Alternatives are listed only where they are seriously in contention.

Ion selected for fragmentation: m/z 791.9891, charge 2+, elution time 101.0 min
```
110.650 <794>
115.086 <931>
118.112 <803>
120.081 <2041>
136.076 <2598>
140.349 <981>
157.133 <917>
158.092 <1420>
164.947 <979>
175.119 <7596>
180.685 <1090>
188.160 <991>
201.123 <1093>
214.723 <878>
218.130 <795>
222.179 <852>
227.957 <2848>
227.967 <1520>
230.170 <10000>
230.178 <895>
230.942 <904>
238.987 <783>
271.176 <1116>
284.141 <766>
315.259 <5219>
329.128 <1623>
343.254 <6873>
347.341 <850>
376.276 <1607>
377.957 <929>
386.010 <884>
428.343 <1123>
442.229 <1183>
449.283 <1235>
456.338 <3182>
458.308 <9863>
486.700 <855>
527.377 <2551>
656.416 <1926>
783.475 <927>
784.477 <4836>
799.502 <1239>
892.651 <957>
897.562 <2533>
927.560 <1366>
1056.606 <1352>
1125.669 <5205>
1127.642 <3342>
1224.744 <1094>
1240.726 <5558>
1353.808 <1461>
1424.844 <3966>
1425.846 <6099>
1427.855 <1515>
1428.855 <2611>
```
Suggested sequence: (tmt)-LIAEQLLDVAIR 0.99
Mods: a TMT 6/10/11-plex tag on the N-terminus; Monoisotopic mass: 1581.9657 Da; Precursor error: -1.3 ppm; Neutral mass: 1581.964 Da; Order taken from the database: L7-D8, A10-I11
Explained peaks: y1-17 = 158.09, y1 = 175.12, cleaved tag = 230.17, y2-17 = 271.18, a1 = 315.26, b1 = 343.25, a2 = 428.34, int. IAEQ = 442.23, b2 = 456.34, y4 = 458.31, b3 = 527.38, b4 = 656.42, precursor-17^2 = 783.48, b5 = 784.48, y7 = 799.50, b6 = 897.56, y8 = 927.56, y9 = 1056.61, b8 = 1125.67, y10 = 1127.64, b9 = 1224.74, y11 = 1240.73

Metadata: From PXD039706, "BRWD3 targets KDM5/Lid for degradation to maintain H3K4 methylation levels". Species of origin: Drosophila melanogaster. Sample conditions: material: embryos; time: 18-24 h after egg laying; extract: anti-HA immunoprecipitation; mixed conditions: BRWD3-HA IP and Oregon-R control IP, 3 replicates each. enzyme=trypsin. Acquisition details: instrument Orbitrap Fusion, fragmentation HCD.